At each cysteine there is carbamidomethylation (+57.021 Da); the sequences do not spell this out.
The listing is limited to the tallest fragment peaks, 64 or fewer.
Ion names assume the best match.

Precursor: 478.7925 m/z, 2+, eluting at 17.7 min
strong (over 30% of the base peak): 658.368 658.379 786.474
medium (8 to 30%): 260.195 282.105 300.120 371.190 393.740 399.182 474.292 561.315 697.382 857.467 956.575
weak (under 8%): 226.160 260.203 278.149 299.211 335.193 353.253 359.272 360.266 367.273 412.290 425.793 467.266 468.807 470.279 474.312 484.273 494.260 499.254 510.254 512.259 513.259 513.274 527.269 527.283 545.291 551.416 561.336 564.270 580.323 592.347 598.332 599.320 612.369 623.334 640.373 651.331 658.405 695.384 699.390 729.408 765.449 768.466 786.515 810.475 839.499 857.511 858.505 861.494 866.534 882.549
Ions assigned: y2 +LK = 260.195, y3 +V = 359.272, y4 +D = 474.292, y5 +S = 561.315, y6 +P = 658.379, y7 +K = 786.474, y7^2 = 393.740, y8 +A = 857.511, b3 +VAK = 299.211, b7 = 697.382, b8 +L = 810.475, y6-18 = 640.373, y7-18 = 768.466, y8-18 = 839.499, parent-17^2 = 470.279, parent = 956.575, internal PSD = 300.120
Peptide: VAKPSDVLK
Conf.: confident, 99%
Formula: C43H77N11O13
Calculated mass: 955.5702 Da
Error: +0.2 ppm
Intensity explained: 45%
Taxon: Caulobacter vibrioides
Neutral mass: 955.570 Da

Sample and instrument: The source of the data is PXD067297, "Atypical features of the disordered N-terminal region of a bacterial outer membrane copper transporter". Species: Caulobacter vibrioides NA1000. Experimental condition: strain: NA1000; medium: PYE. Digestion protease: trypsin. Note that the instrument was timsTOF Pro.